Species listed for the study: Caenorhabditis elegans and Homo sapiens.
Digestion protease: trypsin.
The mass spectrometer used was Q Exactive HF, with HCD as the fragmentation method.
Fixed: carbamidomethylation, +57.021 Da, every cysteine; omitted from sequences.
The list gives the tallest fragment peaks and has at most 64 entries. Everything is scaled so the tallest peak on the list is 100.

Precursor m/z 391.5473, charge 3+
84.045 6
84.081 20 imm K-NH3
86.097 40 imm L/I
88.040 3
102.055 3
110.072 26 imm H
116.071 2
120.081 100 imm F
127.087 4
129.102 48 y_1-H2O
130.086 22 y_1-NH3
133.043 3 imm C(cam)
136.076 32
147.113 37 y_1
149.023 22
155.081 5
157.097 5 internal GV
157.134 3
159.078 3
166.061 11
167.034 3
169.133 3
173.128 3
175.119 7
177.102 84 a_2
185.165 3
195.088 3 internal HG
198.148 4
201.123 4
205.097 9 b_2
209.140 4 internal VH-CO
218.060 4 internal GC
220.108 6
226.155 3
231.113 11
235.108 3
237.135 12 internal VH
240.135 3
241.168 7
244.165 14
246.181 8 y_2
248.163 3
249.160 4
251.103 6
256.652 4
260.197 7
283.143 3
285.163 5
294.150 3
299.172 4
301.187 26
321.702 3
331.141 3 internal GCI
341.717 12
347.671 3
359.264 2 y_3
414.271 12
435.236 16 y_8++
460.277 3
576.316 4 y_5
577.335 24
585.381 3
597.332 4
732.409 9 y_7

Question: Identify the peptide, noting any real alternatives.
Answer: GFVHGVGCIVK, 99%

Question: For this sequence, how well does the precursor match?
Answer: That is an error of +2.4 ppm, since the calculated m/z is 391.5463.